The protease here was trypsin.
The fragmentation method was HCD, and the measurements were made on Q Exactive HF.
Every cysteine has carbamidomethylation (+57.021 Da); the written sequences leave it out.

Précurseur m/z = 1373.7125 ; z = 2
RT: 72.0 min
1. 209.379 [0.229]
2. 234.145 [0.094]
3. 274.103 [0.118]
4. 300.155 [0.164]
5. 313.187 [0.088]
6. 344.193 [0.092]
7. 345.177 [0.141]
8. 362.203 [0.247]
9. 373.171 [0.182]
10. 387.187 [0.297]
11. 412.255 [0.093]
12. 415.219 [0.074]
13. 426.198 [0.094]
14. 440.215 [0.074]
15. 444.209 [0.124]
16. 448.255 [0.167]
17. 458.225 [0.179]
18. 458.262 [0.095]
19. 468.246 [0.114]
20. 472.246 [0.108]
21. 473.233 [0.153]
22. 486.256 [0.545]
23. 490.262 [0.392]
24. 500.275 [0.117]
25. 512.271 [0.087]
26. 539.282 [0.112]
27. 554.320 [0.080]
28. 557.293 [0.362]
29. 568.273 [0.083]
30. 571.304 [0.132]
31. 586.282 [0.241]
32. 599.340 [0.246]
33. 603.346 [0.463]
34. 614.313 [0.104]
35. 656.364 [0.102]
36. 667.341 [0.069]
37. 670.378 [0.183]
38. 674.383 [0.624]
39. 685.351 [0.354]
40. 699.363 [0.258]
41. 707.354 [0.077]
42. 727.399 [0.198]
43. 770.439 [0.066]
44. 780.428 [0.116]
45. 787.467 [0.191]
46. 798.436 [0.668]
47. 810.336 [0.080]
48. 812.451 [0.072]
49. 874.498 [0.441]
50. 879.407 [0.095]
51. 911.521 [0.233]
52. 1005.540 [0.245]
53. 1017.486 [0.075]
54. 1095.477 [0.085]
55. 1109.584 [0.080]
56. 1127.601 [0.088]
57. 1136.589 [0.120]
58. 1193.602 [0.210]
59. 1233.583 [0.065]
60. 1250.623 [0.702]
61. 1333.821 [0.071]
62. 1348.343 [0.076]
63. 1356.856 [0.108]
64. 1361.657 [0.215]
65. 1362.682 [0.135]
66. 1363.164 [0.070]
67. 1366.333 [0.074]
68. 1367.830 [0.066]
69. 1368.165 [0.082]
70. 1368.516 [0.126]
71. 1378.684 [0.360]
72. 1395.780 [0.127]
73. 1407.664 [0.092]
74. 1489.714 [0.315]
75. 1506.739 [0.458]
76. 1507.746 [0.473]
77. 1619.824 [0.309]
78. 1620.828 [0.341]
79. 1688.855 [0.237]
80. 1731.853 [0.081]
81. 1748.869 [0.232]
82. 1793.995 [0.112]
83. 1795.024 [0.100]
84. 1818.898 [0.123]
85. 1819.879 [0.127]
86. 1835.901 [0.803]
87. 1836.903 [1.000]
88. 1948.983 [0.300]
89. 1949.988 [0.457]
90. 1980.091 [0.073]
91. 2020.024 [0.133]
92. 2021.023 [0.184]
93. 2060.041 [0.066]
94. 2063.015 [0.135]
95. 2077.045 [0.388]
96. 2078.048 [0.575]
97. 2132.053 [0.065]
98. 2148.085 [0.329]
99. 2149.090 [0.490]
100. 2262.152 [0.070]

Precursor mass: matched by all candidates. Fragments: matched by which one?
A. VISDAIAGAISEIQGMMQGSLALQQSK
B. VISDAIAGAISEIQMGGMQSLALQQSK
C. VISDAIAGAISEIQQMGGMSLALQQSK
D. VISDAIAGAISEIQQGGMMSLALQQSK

Answer: D, VISDAIAGAISEIQQGGMMSLALQQSK. Matched b and y ion counts: 24 for A, 24 for B, 26 for C and 28 for D.

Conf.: near certain, 99%
Ion assignments: 234.145 = y2; 274.103 = internal SDA; 300.155 = internal DAI; 313.187 = internal ALQ; 344.193 = y3-H2O; 345.177 = y3-NH3; 362.203 = y3; 387.187 = internal ISDA; 415.219 = b4; 458.225 = internal SEIQ; 458.262 = a5; 468.246 = b5-H2O; 473.233 = y4-NH3; 486.256 = b5; 490.262 = y4; 599.340 = b6; 603.346 = y5; 670.378 = b7; 674.383 = y6; 727.399 = b8; 770.439 = y7-NH3; 780.428 = b9-H2O; 787.467 = y7; 798.436 = b9; 874.498 = y8; 911.521 = b10; 1005.540 = y9; 1109.584 = b12-H2O; 1127.601 = b12; 1136.589 = y10; 1193.602 = y11; 1250.623 = y12; 1361.657 = y13-NH3; 1378.684 = y13; 1489.714 = y14-NH3; 1506.739 = y14; 1507.746 = y14 isotope; 1619.824 = y15; 1620.828 = y15 isotope; 1731.853 = y16-NH3; 1748.869 = y16; 1835.901 = y17; 1836.903 = y17 isotope; 1948.983 = y18; 1949.988 = y18 isotope; 2020.024 = y19; 2021.023 = y19 isotope; 2077.045 = y20; 2078.048 = y20 isotope; 2148.085 = y21; 2149.090 = y21 isotope